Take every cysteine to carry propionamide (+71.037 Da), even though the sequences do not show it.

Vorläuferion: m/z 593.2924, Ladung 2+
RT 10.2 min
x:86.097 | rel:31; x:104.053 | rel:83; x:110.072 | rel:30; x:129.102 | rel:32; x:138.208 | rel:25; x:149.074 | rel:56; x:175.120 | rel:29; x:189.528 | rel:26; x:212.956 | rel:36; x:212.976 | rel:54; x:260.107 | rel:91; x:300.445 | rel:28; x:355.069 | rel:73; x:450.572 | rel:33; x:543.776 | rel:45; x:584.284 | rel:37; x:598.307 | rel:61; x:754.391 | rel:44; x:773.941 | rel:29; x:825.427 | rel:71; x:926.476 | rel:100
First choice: MQTAGVTGHQR (prob. 99%)
Modified residues: none
Elemental formula: C47H80N18O16S
Precursor error: -1.5 ppm
Intensity explained: 54%
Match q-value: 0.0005
From protein: Mitochondrial coenzyme A transporter SLC25A42 (SLC25A42, E1B8B9)
Organism: Bos taurus
Order taken from the database: M1-Q2, G5-V6, T7-Q10
Peak assignments:
x:86.097 | rel:31 | ann:?; x:104.053 | rel:83 | ann:imm. M; x:110.072 | rel:30 | ann:imm. H; x:129.102 | rel:32 | ann:?; x:138.208 | rel:25 | ann:?; x:149.074 | rel:56 | ann:?; x:175.120 | rel:29 | ann:y1+; x:189.528 | rel:26 | ann:?; x:212.956 | rel:36 | ann:?; x:212.976 | rel:54 | ann:?; x:260.107 | rel:91 | ann:b2+; x:300.445 | rel:28 | ann:?; x:355.069 | rel:73 | ann:?; x:450.572 | rel:33 | ann:?; x:543.776 | rel:45 | ann:?; x:584.284 | rel:37 | ann:p-H2O++; x:598.307 | rel:61 | ann:y5+; x:754.391 | rel:44 | ann:y7+; x:773.941 | rel:29 | ann:?; x:825.427 | rel:71 | ann:y8+; x:926.476 | rel:100 | ann:y9+

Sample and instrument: The sample originates from Bos taurus. Recorded for this sample: strain: German Holstein; material: kidney cortex and medulla; medium: total mixed ration, 15% crude protein. Proteolysis was carried out with trypsin. Spectrometer: Q Exactive HF.